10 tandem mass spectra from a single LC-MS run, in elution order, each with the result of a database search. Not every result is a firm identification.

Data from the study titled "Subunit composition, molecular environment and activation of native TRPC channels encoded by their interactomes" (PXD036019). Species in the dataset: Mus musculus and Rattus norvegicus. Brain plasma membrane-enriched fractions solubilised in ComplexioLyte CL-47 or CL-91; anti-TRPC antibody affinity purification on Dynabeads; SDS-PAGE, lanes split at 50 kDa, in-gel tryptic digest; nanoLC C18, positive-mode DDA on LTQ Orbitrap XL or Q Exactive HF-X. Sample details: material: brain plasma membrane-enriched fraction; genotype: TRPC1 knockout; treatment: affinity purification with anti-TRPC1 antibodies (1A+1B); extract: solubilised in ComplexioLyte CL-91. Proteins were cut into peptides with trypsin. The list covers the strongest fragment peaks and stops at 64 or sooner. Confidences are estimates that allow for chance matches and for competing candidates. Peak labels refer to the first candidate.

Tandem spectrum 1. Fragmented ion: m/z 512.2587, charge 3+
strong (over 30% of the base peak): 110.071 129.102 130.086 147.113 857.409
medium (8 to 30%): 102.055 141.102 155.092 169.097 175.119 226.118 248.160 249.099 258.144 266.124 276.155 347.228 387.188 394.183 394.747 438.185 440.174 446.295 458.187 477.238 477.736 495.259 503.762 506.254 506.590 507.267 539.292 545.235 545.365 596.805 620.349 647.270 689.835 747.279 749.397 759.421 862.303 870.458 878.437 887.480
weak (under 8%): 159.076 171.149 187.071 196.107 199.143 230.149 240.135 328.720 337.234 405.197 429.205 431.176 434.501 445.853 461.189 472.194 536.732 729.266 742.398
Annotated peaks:
147.113,y1+
248.160,y2+
347.228,y3+
446.295,y4+
545.365,y5+
337.234,y6++
394.747,y7++
539.292,y10++
596.805,y11++
689.835,y13++
458.187,b4+
747.279,b7+
862.303,b8+
130.086,y1-NH3+
230.149,y2-H2O+
328.720,y6-NH3++
196.107,b2-H2O+
440.174,b4-H2O+
729.266,b7-H2O+
129.102,a1+
506.254,precursor-H2O+++
159.076,int GE-CO
171.149,int VV-CO
187.071,int GE
199.143,int VV
102.055,immonium E
506.590,precursor-H2O+++ isotope
Candidates:
1. (fo)-KGEDSSDDKVVVTK (confidence 85%)
2. none of these (confidence 15%)
Explained intensity: 48%
Cleavages seen: 10 of 13
Protein match: Neurofilament medium polypeptide (Nefm, P08553)
Residues: 775-788

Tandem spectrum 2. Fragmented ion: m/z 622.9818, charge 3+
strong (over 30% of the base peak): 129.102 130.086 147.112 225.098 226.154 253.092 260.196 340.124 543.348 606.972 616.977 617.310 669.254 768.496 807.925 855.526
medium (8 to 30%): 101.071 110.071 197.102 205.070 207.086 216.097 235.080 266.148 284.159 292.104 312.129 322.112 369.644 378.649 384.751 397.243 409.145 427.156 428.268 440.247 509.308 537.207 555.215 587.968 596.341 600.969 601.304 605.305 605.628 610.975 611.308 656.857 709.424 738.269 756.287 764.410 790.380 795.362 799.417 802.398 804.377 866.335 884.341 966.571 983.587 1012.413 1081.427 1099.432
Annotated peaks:
147.112,y1+
260.196,y2+
543.348,y5+
768.496,y7+
384.751,y7++
855.526,y8+
428.268,y8++
983.587,y9+
656.857,y12++
764.410,y14++
807.925,y15++
253.092,b2+
340.124,b3+
427.156,b4+
555.215,b5+
669.254,b6+
756.287,b7+
378.649,b7++
884.341,b8+
1012.413,b9+
1099.432,b10+
804.377,b15++
129.102,y1-H2O+
130.086,y1-NH3+
799.417,y15-NH3++
235.080,b2-H2O+
322.112,b3-H2O+
409.145,b4-H2O+
537.207,b5-H2O+
738.269,b7-H2O+
369.644,b7-H2O++
866.335,b8-H2O+
1081.427,b10-H2O+
795.362,b15-H2O++
225.098,a2+
312.129,a3+
616.977,precursor-H2O+++
617.310,precursor-NH3+++
216.097,int SQ
226.154,int PK
266.148,int PSV-H2O
284.159,int PSV
397.243,int PSVI
509.308,int PKPSV
101.071,immonium Q
110.071,immonium H
Candidates:
1. (fo)-SHSSQNSQQSPKPSVIK (confidence 80%)
2. S(fo)HSSQNSQQSPKPSVIK (confidence 10%)
Same sequence; the site is what is uncertain.

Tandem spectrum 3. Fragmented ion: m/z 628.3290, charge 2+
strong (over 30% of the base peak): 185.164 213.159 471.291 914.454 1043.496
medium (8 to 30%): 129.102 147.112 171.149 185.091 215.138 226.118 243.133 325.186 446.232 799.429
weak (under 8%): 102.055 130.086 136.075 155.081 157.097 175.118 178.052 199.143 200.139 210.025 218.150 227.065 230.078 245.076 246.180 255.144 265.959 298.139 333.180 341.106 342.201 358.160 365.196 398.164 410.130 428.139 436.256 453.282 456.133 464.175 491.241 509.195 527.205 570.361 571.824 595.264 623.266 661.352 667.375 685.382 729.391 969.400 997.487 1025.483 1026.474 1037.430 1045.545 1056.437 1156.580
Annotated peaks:
147.112,y1+
246.180,y2+
471.291,y4+
570.361,y5+
685.382,y6+
799.429,y7+
914.454,y8+
1043.496,y9+
1156.580,y10+
213.159,b2+
342.201,b3+
129.102,y1-H2O+
130.086,y1-NH3+
453.282,y4-H2O+
667.375,y6-H2O+
1025.483,y9-H2O+
1026.474,y9-NH3+
185.164,a2+
215.138,int LE-CO
226.118,int PQ
227.065,int ED-H2O
230.078,int DN
243.133,int LE
245.076,int ED
325.186,int VPQ
358.160,int LED
102.055,immonium E
Candidates:
1. VLEDNS(fo)VPQVK (confidence 90%)
Explained intensity: 77%
Cleavages seen: 9 of 10
Protein match: Pyruvate dehydrogenase E1 component subunit beta, mitochondrial (Pdhb, Q9D051)
Residues: 337-347

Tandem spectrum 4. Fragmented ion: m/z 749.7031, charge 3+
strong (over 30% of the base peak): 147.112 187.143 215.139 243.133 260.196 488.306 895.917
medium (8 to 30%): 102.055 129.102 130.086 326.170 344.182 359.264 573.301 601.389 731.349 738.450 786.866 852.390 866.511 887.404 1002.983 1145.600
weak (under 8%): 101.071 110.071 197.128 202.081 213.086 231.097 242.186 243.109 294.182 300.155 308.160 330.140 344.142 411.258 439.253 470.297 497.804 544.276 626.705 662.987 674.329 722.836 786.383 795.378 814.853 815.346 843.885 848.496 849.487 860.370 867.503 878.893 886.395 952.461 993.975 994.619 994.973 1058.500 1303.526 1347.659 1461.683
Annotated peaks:
147.112,y1+
260.196,y2+
359.264,y3+
488.306,y4+
601.389,y5+
738.450,y6+
866.511,y7+
497.804,y8++
1145.600,y9+
573.301,y9++
1347.659,y11+
674.329,y11++
1461.683,y12+
731.349,y12++
795.378,y13++
895.917,y15++
952.461,y16++
1002.983,y17++
243.133,b2+
344.182,b3+
129.102,y1-H2O+
130.086,y1-NH3+
242.186,y2-H2O+
470.297,y4-H2O+
848.496,y7-H2O+
849.487,y7-NH3+
722.836,y12-NH3++
786.866,y13-NH3++
843.885,y14-NH3++
887.404,y15-NH3++
993.975,y17-H2O++
1058.500,y18-H2O++
326.170,b3-H2O+
439.253,b4-H2O+
814.853,b14-H2O++
815.346,b14-NH3++
215.139,a2+
202.081,int SN
213.086,int ET-H2O
231.097,int ET
243.109,int NQ
330.140,int SNQ
101.071,immonium Q
102.055,immonium E
110.071,immonium H
867.503,y7+ isotope
Candidates:
1. LETLSNQNSDC(triox)KQHIEVLK (confidence 90%)
Explained intensity: 86%
Cleavages seen: 15 of 18

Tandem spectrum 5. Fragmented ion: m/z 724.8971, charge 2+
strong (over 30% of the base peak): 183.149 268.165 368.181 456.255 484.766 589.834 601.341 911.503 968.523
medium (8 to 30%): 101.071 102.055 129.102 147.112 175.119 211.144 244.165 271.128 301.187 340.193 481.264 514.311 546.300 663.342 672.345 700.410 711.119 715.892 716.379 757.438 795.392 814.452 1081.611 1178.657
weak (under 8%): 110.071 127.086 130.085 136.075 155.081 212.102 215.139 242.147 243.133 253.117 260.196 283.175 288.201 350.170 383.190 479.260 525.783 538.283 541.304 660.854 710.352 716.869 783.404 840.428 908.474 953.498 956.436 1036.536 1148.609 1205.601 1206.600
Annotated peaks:
147.112,y1+
301.187,y3+
514.311,y5+
601.341,y6+
700.410,y7+
814.452,y9+
911.503,y10+
456.255,y10++
968.523,y11+
484.766,y11++
1081.611,y12+
541.304,y12++
1178.657,y13+
589.834,y13++
271.128,b2+
368.181,b3+
481.264,b4+
538.283,b5+
1148.609,b12+
129.102,y1-H2O+
130.085,y1-NH3+
283.175,y3-H2O+
253.117,b2-H2O+
350.170,b3-H2O+
243.133,a2+
715.892,precursor-H2O++
716.379,precursor-NH3++
127.086,int GP-CO
155.081,int GP
183.149,int PL-CO
211.144,int PL
212.102,int GPG
268.165,int PLG
479.260,int PLGPGG
102.055,immonium E
716.869,precursor-NH3++ isotope
Candidates:
1. (fo)-LEPLGPGGVSGRPGK (confidence 85%)
2. none of these (confidence 15%)
Explained intensity: 79%
Cleavages seen: 10 of 14
Protein match: Protein bassoon (Bsn, O88737)
Residues: 3263-3277

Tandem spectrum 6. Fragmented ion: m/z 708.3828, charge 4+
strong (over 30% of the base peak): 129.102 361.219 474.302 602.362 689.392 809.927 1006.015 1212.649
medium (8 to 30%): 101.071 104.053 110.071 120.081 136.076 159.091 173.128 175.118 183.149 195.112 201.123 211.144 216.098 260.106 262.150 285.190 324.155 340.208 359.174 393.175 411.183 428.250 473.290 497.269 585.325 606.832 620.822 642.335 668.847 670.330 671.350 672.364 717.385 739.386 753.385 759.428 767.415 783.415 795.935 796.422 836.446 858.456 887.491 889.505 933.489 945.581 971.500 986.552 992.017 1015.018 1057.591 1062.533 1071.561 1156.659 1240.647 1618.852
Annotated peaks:
175.118,y1+
262.150,y2+
361.219,y3+
474.302,y4+
602.362,y5+
689.392,y6+
889.505,y8+
1212.649,y11+
606.832,y11++
767.415,y14++
285.190,b2+
497.269,b4+
836.446,b7+
753.385,b13++
1618.852,b14+
809.927,b14++
858.456,b15++
971.500,b17++
1015.018,b18++
1071.561,b19++
672.364,y6-NH3+
1006.015,b18-H2O++
173.128,int SL-CO
183.149,int PL-CO
195.112,int PP
201.123,int SL
211.144,int PL
216.098,int SQ
324.155,int PPE
411.183,int PPES
428.250,int SQLV
101.071,immonium Q
110.071,immonium H
136.076,immonium Y
Candidates:
1. KK(fo)PDPLEIGYQAHLPPESLSQLVSR (confidence 70%)
2. K(fo)KPDPLEIGYQAHLPPESLSQLVSR (confidence 10%)
3. (fo)-KKPDPLEIGYQAHLPPESLSQLVSR (confidence 5%)
Same sequence; the site is what is uncertain.

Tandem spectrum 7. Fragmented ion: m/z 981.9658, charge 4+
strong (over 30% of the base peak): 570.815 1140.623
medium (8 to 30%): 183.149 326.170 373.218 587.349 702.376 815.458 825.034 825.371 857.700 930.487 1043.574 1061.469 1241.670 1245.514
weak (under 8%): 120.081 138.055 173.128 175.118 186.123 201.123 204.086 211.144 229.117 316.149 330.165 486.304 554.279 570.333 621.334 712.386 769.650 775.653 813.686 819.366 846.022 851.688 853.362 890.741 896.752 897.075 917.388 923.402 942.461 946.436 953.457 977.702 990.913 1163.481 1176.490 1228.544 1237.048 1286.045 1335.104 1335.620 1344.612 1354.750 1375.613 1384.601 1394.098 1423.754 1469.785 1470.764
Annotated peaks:
175.118,y1+
373.218,y3+
486.304,y4+
587.349,y5+
702.376,y6+
815.458,y7+
930.487,y8+
1043.574,y9+
1140.623,y10+
570.815,y10++
1241.670,y11+
621.334,y11++
1354.750,y12+
1469.785,y13+
570.333,b5+
946.436,b8+
1061.469,b9+
1176.490,b10+
853.362,b14++
917.388,b15++
990.913,b16++
1228.544,b21++
819.366,b21+++
1286.045,b22++
857.700,b22+++
120.081,b2-NH3++
1245.514,b11-H3PO4+
1163.481,b20-NH3++
1237.048,b22-H3PO4++
1384.601,b24-NH3++
977.702,precursor-NH3++++
173.128,int SL-CO
183.149,int PL-CO
201.123,int SL
211.144,int PL
229.117,int ID
316.149,int SID
326.170,int PLD
330.165,int DLT
554.279,int PLDID
1470.764,y13+ isotope
Candidates:
1. RVNSLC(cam)TDDDS(ph)PHKQFSTSSIDLTPLDIDTLPTR (confidence 95%)
Explained intensity: 79%
Cleavages seen: 19 of 33

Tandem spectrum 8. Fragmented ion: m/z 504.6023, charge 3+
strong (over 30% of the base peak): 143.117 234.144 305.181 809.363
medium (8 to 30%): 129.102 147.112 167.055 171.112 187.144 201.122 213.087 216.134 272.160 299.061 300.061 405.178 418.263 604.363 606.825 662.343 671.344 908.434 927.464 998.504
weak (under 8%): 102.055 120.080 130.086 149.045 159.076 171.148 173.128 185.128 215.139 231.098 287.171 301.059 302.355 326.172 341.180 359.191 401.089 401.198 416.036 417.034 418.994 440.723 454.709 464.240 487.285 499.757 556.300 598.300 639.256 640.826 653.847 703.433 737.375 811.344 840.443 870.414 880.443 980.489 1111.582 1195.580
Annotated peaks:
147.112,y1+
234.144,y2+
305.181,y3+
418.263,y4+
604.363,y6+
703.433,y7+
840.443,y8+
927.464,y9+
464.240,y9++
998.504,y10+
499.757,y10++
1111.582,y11+
556.300,y11++
606.825,y12++
671.344,y13++
171.112,b2+
401.198,b4+
809.363,b8+
908.434,b9+
129.102,y1-H2O+
130.086,y1-NH3+
216.134,y2-H2O+
287.171,y3-H2O+
201.122,y4-NH3++
487.285,y5-H2O+
980.489,y10-H2O+
662.343,y13-H2O++
143.117,a2+
272.160,a3+
880.443,a9+
159.076,int AS
185.128,int IA
187.144,int TI-CO
213.087,int ET-H2O
215.139,int TI
231.098,int ET
359.191,int SLAS
102.055,immonium E
Candidates:
1. GLETIASDVVSLASK plus a sodium ion in place of a proton (+21.982 Da), site not determined (confidence 90%)

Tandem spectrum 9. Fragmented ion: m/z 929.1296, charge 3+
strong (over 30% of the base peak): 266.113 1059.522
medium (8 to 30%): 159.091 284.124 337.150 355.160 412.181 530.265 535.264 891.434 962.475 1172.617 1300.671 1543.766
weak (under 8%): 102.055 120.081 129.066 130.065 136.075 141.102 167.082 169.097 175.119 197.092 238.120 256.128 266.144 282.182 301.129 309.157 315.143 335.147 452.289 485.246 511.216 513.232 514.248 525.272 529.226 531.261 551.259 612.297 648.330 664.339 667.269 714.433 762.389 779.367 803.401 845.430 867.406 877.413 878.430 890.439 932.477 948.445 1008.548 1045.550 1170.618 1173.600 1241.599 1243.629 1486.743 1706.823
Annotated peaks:
175.119,y1+
335.147,y2+
535.264,y4+
762.389,y6+
891.434,y7+
962.475,y8+
1059.522,y9+
530.265,y9++
1172.617,y10+
1243.629,y11+
1300.671,y12+
1486.743,y13+
1543.766,y14+
1706.823,y15+
197.092,b2+
284.124,b3+
355.160,b4+
412.181,b5+
513.232,b6+
266.113,b3-H2O+
337.150,b4-H2O+
667.269,b8-H2O+
877.413,b10-H2O+
948.445,b11-H2O+
169.097,a2+
256.128,a3+
129.066,int AG
282.182,int PLA
301.129,int GWG
315.143,int WGA
525.272,int PAENI
529.226,int PSAGTD
612.297,int PAENIS
102.055,immonium E
136.075,immonium Y
159.091,immonium W
878.430,b10-H2O+ isotope
Candidates:
1. (fo)-APSAGTDGPLALYGWGALPAENISLC(cam)R (confidence 85%)
2. none of these (confidence 15%)
Explained intensity: 81%
Cleavages seen: 18 of 26
Protein match: Protein bassoon (Bsn, O88737)
Residues: 1621-1647

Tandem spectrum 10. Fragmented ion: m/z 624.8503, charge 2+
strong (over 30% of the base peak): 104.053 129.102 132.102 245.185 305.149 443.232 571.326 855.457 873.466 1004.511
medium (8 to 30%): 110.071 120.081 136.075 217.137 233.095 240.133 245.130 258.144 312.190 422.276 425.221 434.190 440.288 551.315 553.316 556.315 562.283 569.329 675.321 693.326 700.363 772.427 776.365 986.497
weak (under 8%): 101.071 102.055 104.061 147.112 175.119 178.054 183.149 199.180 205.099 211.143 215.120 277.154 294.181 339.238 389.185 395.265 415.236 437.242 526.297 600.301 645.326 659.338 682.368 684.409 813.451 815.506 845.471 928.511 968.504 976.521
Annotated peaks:
132.102,y1+
245.185,y2+
815.506,y7+
305.149,b2+
434.190,b3+
562.283,b4+
659.338,b5+
772.427,b6+
873.466,b7+
437.242,b7++
1004.511,b8+
855.457,b7-H2O+
986.497,b8-H2O+
277.154,a2+
845.471,a7+
976.521,a8+
183.149,int PI-CO
205.099,int TM-CO
211.143,int PI
217.137,int ML-CO
233.095,int TM
240.133,int EK-H2O
245.130,int ML
258.144,int EK
294.181,int PIT-H2O
312.190,int PIT
339.238,int KPI
440.288,int KPIT
443.232,int PITM
556.315,int PITML
102.055,immonium E
104.053,immonium M
136.075,immonium Y
Candidates:
1. (fo)-YLEKPITMLL (confidence 80%)
2. none of these (confidence 20%)